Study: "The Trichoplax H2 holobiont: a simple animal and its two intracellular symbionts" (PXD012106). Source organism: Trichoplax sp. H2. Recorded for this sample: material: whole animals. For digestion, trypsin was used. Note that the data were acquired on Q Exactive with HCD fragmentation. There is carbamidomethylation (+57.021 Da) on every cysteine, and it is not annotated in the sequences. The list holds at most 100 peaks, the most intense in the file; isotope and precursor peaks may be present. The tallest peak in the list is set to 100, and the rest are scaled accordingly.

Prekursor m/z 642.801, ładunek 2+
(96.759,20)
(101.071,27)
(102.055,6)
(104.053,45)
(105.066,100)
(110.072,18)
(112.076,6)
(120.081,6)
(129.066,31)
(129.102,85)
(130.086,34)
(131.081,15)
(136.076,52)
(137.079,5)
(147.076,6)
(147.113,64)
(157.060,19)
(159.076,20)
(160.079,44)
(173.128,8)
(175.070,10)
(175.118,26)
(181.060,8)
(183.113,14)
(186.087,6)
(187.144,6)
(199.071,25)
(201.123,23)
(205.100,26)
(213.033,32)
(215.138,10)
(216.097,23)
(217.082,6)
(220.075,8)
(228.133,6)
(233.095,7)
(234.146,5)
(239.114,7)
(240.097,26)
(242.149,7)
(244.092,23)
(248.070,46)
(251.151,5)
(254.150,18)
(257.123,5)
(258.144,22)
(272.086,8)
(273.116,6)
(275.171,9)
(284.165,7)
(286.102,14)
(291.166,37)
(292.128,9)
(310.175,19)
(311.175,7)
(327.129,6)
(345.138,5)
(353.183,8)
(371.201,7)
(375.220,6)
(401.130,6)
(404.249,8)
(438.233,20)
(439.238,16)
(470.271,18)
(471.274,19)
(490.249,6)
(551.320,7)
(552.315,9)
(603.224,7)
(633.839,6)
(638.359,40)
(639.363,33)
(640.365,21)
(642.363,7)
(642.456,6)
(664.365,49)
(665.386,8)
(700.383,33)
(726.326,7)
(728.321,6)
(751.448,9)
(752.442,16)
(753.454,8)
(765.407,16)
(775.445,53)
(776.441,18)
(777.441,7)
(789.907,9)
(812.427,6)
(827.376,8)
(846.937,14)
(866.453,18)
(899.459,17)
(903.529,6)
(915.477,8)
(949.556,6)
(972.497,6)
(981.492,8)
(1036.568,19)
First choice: [Acetyl]-SSSDTTPYIGSK
Conf.: 99%
Molecular formula: C54H85N13O23 | Source protein: FFD box profile domain-containing protein (TRIADDRAFT_64222, B3S6N3) | Stretches of unproven order: S1-S2, P7-Y8
Ions assigned:
| m/z | ion |
|---|---|
| 147.113 | y1 |
| 234.146 | y2 |
| 291.166 | y3 |
| 404.249 | y4 |
| 664.365 | y6 |
| 765.407 | y7 |
| 866.453 | y8 |
| 981.492 | y9 |
| 217.082 | b2 |
| 129.102 | y1-H2O |
| 130.086 | y1-NH3 |
| 199.071 | b2-H2O |
| 286.102 | b3-H2O |
| 401.130 | b4-H2O |
| 603.224 | b6-H2O |
| 102.055 | a1 |
| 258.144 | internal IGS |
| 136.076 | Imm-Y |
| 137.079 | Imm-Y+i |